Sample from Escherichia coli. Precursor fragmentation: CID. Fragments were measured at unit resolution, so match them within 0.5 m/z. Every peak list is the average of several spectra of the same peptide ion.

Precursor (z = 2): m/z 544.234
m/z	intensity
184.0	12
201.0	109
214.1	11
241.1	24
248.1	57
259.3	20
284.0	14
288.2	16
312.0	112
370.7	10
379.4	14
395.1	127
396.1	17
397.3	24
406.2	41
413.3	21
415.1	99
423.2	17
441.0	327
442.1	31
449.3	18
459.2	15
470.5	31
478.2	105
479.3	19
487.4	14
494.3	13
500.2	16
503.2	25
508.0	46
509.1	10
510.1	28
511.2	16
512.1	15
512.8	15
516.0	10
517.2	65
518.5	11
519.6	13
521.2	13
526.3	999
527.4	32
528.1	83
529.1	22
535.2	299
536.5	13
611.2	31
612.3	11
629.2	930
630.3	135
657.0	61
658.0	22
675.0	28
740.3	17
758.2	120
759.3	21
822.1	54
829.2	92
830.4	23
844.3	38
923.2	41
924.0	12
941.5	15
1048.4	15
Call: EEAESFM[+15.9949]TK (confidence 99%)
Modified residues: oxidation on M7; Molecular formula: C45H70N10O19S; Share of listed intensity explained: 56%; Cleavages seen: 5 of 8; Protein: UPF0381 protein YiiS (yiiS, P32162); Taxon: Escherichia coli
Fragment matches:
y5 629.2
b4-H2O 441.0
precursor-H2O++ 535.2
y5 M+1 630.3
y3 395.1
y6 758.2
b3-H2O 312.0
y7++ 415.1
y7 829.2
b5-H2O 528.1
y2 248.1
b7-H2O 822.1
b8-H2O 923.2
y7-H2O++ 406.2
y5-H2O 611.2
b2-H2O 241.1
y6 M+1 759.3
y3 M+1 396.1
y5-H2O M+1 612.3